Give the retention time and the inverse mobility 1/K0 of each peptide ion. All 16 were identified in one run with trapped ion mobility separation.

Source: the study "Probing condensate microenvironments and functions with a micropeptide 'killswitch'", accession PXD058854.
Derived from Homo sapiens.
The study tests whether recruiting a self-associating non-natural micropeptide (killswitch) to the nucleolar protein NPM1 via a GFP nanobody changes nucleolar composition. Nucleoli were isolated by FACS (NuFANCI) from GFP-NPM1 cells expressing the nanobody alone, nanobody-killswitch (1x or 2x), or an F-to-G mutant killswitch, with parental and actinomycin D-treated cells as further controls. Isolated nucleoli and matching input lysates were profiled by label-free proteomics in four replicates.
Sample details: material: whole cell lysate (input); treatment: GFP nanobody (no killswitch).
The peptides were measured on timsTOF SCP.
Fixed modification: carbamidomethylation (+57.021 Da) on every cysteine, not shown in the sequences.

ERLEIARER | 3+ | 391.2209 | 14.0 min | 0.717
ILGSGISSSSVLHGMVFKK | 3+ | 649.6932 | 39.4 min | 0.944
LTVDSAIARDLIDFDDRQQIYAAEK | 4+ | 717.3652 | 48.9 min | 0.891
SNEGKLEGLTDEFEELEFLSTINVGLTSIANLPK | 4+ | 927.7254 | 63.8 min | 1.132
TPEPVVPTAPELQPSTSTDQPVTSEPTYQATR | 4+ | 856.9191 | 39.5 min | 1.054
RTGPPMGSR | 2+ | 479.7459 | 11.2 min | 0.814
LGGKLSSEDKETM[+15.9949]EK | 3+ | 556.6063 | 13.9 min | 0.838
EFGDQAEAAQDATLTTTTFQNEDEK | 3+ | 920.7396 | 36.1 min | 1.106
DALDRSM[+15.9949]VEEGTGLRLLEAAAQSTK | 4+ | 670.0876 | 45.1 min | 0.907
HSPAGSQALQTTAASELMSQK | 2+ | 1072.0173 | 31.4 min | 1.216
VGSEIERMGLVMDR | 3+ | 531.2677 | 35.2 min | 0.771
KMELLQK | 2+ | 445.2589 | 18.5 min | 0.774
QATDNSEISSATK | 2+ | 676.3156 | 13.1 min | 0.957
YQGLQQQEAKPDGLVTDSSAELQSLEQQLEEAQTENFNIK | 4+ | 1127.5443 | 58.5 min | 1.173
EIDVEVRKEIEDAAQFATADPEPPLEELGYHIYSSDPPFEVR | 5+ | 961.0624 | 60.5 min | 1.168
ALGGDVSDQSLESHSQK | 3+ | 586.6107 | 19.0 min | 0.870